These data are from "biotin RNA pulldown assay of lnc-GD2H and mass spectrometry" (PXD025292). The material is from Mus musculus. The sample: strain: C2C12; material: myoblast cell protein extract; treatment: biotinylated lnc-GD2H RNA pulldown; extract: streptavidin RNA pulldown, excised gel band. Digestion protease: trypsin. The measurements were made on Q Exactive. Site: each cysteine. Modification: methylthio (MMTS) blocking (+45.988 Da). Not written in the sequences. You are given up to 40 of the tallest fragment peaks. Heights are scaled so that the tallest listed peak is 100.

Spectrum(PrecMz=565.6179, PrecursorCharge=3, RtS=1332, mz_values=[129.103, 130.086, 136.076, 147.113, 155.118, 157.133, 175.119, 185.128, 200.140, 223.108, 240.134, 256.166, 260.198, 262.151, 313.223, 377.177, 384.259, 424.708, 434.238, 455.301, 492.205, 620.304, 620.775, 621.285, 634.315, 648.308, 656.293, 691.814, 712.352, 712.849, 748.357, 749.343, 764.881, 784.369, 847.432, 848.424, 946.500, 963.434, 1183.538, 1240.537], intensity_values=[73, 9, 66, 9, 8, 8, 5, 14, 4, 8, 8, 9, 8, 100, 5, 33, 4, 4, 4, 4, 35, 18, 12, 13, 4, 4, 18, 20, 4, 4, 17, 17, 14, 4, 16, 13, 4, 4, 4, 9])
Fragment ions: 175.12 y1+ +R | 262.15 y2+ +S | 377.18 y3+ +N(+0.98) | 492.21 y4+ +N(+0.98) | 620.30 y5+ +K | 749.34 y6+ +E | 848.42 y7+ +V | 424.71 y7++ | 963.43 y8+ +D | 1183.54 y10+ +GY | 1240.54 y11+ +G | 620.78 y11++ | 656.29 y12++ +A | 691.81 y13++ +A | 748.36 y14++ +L | 200.14 b2+ +KA | 313.22 b3+ +L | 384.26 b4+ +A | 455.30 b5+ +A | 847.43 b9+ | 946.50 b10+ +V | 157.13 int(AL-CO) | 185.13 int(AL) | 256.17 int(ALA) | 136.08 Imm-Y
Best match: KALAAGGYDVEKN(+0.98)N(+0.98)SR
Estimated confidence: high, 99%
Mods: deamidation on N13 and deamidation on N14
Formula: C71H115N21O27
Calculated monoisotopic mass: 1693.8271 Da
Cleavages seen: 13 of 15
Order not fixed by the main ion series: K1-A2, G7-Y8